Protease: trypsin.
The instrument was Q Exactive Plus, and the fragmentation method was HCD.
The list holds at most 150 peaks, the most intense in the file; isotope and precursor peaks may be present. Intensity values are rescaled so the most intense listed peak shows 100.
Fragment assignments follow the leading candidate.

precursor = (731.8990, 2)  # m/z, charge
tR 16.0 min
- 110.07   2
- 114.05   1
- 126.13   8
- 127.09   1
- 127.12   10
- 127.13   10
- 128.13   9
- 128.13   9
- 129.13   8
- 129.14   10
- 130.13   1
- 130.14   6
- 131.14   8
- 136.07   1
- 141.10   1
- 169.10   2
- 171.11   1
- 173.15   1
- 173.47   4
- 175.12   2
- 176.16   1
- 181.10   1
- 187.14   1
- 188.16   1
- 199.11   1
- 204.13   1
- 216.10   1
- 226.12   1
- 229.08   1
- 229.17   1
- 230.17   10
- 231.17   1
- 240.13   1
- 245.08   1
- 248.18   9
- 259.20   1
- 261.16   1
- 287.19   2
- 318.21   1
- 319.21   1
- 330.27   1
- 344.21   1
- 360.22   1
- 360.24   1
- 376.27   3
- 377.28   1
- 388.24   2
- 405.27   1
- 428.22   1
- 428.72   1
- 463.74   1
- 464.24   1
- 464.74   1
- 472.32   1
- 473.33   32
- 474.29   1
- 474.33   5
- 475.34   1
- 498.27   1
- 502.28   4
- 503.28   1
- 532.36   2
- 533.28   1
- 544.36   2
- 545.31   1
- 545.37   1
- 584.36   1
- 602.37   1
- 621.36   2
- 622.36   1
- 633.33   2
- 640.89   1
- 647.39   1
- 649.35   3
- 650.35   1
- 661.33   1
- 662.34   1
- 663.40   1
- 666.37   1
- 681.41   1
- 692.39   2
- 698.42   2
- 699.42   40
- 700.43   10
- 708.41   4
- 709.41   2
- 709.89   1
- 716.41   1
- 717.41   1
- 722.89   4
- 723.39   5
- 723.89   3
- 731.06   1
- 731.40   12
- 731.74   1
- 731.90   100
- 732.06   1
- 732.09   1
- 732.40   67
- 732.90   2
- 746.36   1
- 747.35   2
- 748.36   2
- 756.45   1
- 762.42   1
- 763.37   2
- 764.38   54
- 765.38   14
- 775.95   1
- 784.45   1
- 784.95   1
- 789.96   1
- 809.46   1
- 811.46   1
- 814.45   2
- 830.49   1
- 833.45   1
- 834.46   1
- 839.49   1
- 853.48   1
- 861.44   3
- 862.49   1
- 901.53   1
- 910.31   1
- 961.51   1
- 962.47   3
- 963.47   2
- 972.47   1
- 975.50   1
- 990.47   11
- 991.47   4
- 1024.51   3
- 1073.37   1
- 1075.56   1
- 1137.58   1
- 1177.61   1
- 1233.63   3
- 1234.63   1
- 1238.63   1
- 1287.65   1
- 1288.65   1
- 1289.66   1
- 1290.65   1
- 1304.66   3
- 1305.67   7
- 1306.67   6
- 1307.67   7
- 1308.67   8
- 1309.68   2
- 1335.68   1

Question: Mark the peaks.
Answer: 376.27 is y1 +K[TMT6plex], 473.33 is y2 +P, 602.37 is y3 +E, 699.42 is y4 +P, 814.45 is y5 +D, 961.51 is y6 +F, 1075.56 is y7 +N, 287.19 is b1 +[TMT6plex]-G, 388.24 is b2 +T, 502.28 is b3 +N, 649.35 is b4 +F, 764.38 is b5 +D, 990.47 is b7 +PE, 584.36 is y3-H2O, 681.41 is y4-H2O, 746.36 is b5-H2O, 747.35 is b5-NH3, 259.20 is a1, 360.24 is a2, 474.29 is a3, 621.36 is a4, 962.47 is a7, 722.89 is parent-H2O++, 723.39 is parent-NH3++, 731.90 is parent++, 216.10 is int. TN, 230.17 is whole tag, 126.13 is reporter, 127.12 is reporter, 127.13 is reporter, 128.13 is reporter, 128.13 is reporter, 129.13 is reporter, 129.14 is reporter, 130.13 is reporter, 130.14 is reporter, 131.14 is reporter, 231.17 is whole tag isotope, 377.28 is y1 isotope, 474.33 is y2 isotope, 503.28 is b3 isotope, 622.36 is a4 isotope, 650.35 is b4 isotope, 700.43 is y4 isotope, 723.89 is parent-NH3++ isotope, 732.40 is parent++ isotope, 732.90 is parent++ 2nd isotope, 748.36 is b5-NH3 isotope, 765.38 is b5 isotope, 963.47 is a7 isotope, 991.47 is b7 isotope

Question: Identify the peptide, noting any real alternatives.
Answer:
- [TMT6plex]-GTNFDPEPK[TMT6plex] [almost certain]

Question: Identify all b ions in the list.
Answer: b1, b2, b3, b4, b5 and b7.

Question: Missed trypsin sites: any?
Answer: There are none.

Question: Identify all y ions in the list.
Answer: y1, y2, y3, y4, y5, y6 and y7.